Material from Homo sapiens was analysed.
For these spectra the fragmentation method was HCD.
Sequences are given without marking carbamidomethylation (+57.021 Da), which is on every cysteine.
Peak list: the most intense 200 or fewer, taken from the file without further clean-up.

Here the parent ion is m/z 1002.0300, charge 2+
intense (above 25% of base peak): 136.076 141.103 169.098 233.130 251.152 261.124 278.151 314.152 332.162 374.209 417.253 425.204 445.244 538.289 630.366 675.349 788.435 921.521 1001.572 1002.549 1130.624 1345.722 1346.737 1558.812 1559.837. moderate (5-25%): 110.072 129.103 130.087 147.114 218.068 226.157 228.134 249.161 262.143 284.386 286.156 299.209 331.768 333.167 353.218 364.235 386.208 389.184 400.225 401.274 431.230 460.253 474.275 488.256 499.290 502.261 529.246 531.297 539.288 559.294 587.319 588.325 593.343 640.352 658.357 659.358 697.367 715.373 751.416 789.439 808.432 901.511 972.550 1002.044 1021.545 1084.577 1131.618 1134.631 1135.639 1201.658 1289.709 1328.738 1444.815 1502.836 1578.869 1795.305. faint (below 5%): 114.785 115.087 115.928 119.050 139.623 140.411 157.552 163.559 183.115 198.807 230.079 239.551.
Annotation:
147.114 y1
262.143 y2
425.204 y3
538.289 y4
675.349 y5
788.435 y6
901.511 y7
972.550 y8
1130.624 y10
1201.658 y11
1345.722 y13
751.416 y15^2+
1558.812 y16
169.098 b2
332.162 b3
445.244 b4
502.261 b5
559.294 b6
658.357 b7
715.373 b8
1328.738 b15
1578.869 b17
129.103 y1-H2O
130.087 y1-NH3
314.152 b3-H2O
640.352 b7-H2O
697.367 b8-H2O
141.103 a2
417.253 a4
474.275 a5
531.297 a6
630.366 a7
1002.044 p^2+
228.134 internal LGG
233.130 internal PY-CO
251.152 internal LH
261.124 internal PY
364.235 internal LLH
374.209 internal PYL
431.230 internal PYLG
488.256 internal PYLGG
529.246 internal HIYD
587.319 internal PYLGGV
110.072 Imm-H
136.076 Imm-Y
333.167 b3 iso1
539.288 y4 iso1
659.358 b7 iso1
789.439 y6 iso1
1131.618 y10 iso1
1346.737 y13 iso1
Candidates:
#1 APYLGGVGSAGTALLHIYDK 90%
PTMs: none; Chemical formula: C92H143N23O27; Explained intensity: 77%; Backbone bonds with an ion: 17 of 19; Protein: von Willebrand factor A domain-containing protein 2 (VWA2, Q5GFL6); Species: Homo sapiens